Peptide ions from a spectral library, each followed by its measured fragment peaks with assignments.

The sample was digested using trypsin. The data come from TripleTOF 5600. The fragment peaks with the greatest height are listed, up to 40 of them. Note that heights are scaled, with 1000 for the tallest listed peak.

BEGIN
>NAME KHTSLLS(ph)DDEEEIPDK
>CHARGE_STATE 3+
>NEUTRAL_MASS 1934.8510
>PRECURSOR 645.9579
# m/z;abundance;label
102.055;72;imm. E
110.071;235;imm. H
129.102;90;y1-H2O
147.113;99;y1
213.089;90;int(PD)
231.123;163;
259.090;136;
262.136;235;y2
266.164;81;b2
287.098;181;
308.140;121;
341.182;105;y3-H2O
358.169;73;
359.193;1000;y3
360.189;96;
367.209;90;b3
386.171;118;
413.154;87;
472.282;128;y4
526.251;77;
559.940;81;
567.326;99;b5
590.246;83;
601.307;179;
613.298;307;parent-H3PO4+++
637.312;106;
712.346;85;y6-H2O
730.361;244;y6
831.423;111;
833.377;73;
834.356;86;
859.403;109;y7
974.444;100;y8
979.496;110;b9-H3PO4
1162.515;137;
1366.611;121;b12-H3PO4
1479.716;100;b13-H3PO4
1677.791;270;
1748.823;155;
1935.860;570;parent
END
Match probability: 0.95

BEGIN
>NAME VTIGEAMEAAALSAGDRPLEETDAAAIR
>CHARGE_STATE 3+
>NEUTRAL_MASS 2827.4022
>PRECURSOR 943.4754
# m/z;abundance;label
201.122;33;b2
258.111;23;
296.198;61;b3-H2O
371.216;41;
454.230;27;
472.266;24;
482.266;34;b5-H2O
500.266;37;b5
501.313;99;y5
553.299;31;b6-H2O
571.309;49;b6
671.362;38;y12++
702.341;29;b7
717.385;21;y7
813.375;28;b8-H2O
831.389;42;b8
846.432;28;y8
884.419;23;b9-H2O
902.435;33;b9
973.455;34;b10
1044.506;43;b11
1157.599;23;b12
1185.596;40;y11
1244.611;22;b13
1259.107;30;
1513.769;51;y14
1584.810;65;y15
1671.831;105;y16
1784.908;92;y17
1855.953;135;y18
1926.989;157;y19
1998.017;182;y20
2127.070;213;y21
2258.104;234;y22
2329.131;251;y23
2458.170;70;y24
2515.214;317;y25
2628.294;132;y26
2810.396;32;
2828.413;1000;parent
END
Match probability: 0.99